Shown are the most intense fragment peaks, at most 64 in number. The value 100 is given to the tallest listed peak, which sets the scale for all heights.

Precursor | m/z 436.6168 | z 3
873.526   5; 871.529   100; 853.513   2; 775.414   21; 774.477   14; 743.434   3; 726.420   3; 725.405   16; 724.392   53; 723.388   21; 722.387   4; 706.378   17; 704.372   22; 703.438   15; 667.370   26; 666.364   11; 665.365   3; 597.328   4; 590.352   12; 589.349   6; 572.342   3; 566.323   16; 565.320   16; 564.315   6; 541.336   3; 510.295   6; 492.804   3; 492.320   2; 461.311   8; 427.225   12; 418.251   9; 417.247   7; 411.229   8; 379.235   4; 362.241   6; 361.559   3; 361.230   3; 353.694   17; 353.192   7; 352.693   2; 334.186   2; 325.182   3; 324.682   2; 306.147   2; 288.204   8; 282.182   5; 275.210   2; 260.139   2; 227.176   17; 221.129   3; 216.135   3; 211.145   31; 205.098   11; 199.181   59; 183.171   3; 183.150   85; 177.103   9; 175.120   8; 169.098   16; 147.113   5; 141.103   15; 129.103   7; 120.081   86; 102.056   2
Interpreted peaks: 102.056: E immonium; 129.103: y(1)-H2O+; 147.113: y(1)+; 199.181: a(2)+; 227.176: b(2)+; 275.210: y(2)+; 282.182: internal IPA; 362.241: y(3)+; 379.235: internal PIPA; 411.229: internal PAIE; 461.311: y(4)+; 492.320: internal PIPAI; 510.295: internal PAIEV; 541.336: y(10)++; 572.342: y(5)-H2O+; 590.352: y(5)+; 597.328: internal PAIEVS; 703.438: y(6)+; 774.477: y(7)+; 853.513: y(8)-H2O+; 871.529: y(8)+
Top candidate: ILPIPAIEVSKK
Match confidence: 99%
Could also be: none found
Formula: C62H110N14O16 | Theoretical neutral mass: 1306.8224 Da | Precursor error: +4.7 ppm | Matched intensity: 32% | Backbone bonds with an ion: 9 of 11 | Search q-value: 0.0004 | Protein: Ketoisovalerate oxidoreductase (GFC01_08270, A0A6N7IQB5) | Location: 113-124 | Neutral mass: 1306.829 Da | Residues whose order the peaks leave open: P3-I4

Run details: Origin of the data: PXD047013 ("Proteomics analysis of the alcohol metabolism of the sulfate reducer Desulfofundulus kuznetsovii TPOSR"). The biological source of the sample is Desulfofundulus sp. TPOSR. Sample details: strain: TPOSR (DSM 110707); genome: GCF_011393055.1; material: cells; treatment: lactate (20 mM) as electron donor; time: mid-exponential phase. Protein cleavage by trypsin. Instrument and fragmentation method: Orbitrap Exploris 480, HCD.